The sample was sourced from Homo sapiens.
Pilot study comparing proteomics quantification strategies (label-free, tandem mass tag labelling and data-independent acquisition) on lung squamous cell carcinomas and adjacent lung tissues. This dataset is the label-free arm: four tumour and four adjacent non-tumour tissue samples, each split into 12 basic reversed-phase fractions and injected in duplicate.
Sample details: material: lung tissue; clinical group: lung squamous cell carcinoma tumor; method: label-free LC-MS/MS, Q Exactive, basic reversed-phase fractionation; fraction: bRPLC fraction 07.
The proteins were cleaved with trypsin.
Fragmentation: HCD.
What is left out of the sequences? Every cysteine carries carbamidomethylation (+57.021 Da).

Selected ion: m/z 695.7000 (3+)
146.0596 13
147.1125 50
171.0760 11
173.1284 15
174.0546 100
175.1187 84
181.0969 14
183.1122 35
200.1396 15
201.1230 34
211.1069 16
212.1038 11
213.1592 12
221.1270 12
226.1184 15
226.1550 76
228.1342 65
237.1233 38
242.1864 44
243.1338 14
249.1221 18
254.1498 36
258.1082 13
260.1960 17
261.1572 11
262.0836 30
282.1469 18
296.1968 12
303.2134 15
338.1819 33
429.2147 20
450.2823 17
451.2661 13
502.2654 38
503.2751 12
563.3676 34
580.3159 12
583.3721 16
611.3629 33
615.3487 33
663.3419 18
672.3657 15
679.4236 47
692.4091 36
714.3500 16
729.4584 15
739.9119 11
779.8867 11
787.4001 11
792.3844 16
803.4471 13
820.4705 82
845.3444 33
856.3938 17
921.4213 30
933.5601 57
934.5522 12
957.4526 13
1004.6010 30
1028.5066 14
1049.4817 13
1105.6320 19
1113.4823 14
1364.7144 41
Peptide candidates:
  [Carbamyl]-M[Oxidation]AVTFIGNSTAIQELFKR (99%)
PTMs: carbamylation on the N-terminus and oxidation on M1
Chemical formula: C92H149N25O28S
Intensity explained: 25%
Cleavages seen: 10 of 17
Stretches of unproven order: M1-A2, V3-S9
Peak annotations: [(175.1187, "y1+"), (303.2134, "y2+"), (450.2823, "y3+"), (563.3676, "y4+"), (692.4091, "y5+"), (820.4705, "y6+"), (933.5601, "y7+"), (1004.6010, "y8+"), (1105.6320, "y9+"), (262.0836, "b2+"), (803.4471, "y6-NH3+")]